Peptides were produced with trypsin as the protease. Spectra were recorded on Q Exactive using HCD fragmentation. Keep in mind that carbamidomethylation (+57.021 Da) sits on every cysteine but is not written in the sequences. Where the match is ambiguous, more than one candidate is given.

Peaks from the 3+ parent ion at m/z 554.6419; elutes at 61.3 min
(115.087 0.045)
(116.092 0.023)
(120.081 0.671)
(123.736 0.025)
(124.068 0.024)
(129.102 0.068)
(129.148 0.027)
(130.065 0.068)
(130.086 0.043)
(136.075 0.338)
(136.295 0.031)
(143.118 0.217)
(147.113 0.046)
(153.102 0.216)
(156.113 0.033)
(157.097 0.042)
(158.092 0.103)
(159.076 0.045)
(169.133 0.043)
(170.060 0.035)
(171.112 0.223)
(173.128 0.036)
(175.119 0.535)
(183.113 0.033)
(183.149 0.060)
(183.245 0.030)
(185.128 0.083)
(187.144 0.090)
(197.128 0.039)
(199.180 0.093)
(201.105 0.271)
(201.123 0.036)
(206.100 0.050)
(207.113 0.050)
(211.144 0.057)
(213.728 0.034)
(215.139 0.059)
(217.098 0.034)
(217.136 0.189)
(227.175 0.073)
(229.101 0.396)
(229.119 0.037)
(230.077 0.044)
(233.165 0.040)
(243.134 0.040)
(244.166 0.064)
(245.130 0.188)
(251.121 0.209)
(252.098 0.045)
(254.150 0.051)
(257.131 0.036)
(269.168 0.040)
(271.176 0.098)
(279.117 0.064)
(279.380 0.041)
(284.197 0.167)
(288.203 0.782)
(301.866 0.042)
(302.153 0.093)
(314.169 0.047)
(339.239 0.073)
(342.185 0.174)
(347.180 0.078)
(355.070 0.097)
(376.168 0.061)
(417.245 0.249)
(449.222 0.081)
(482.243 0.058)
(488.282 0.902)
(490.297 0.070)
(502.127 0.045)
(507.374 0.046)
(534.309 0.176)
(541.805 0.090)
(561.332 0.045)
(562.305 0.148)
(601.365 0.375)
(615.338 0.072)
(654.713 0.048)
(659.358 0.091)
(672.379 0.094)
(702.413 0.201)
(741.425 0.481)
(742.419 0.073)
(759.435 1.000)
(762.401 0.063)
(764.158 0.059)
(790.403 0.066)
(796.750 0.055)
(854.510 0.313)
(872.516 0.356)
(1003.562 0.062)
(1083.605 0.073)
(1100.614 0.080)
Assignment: LGIMFPMIGTLAELR
Posterior probability: 99%
Modified residues: none; Calculated mass: 1660.9045 Da; Mass error: -0.4 ppm; Order not fixed by the main ion series: L1-G2, M4-F5
Peak annotations: 120.081 F immonium, 143.118 a2, 153.102 b2-H2O, 158.092 y1-NH3, 159.076 GT internal, 171.112 b2, 175.119 y1, 185.128 LA internal, 187.144 TL-CO internal, 197.128 TL-H2O internal, 201.105 PM-CO internal, 215.139 TL internal, 217.136 IM-CO internal, 229.101 PM internal, 243.134 EL internal, 245.130 IM internal, 251.121 MF-CO internal, 271.176 y2-NH3, 279.117 MF internal, 284.197 b3, 288.203 y2, 302.153 GIM internal, 314.169 LAE internal, 342.185 PMI internal, 376.168 MFP internal, 417.245 y3, 449.222 GIMF internal, 488.282 y4, 534.309 a5, 541.805 y10-H2O²⁺, 562.305 b5, 601.365 y5, 615.338 y11-H2O²⁺, 659.358 b6, 702.413 y6, 741.425 y7-H2O, 759.435 y7, 762.401 a7, 790.403 b7, 854.510 y8-H2O, 872.516 y8, 1003.562 y9, 1100.614 y10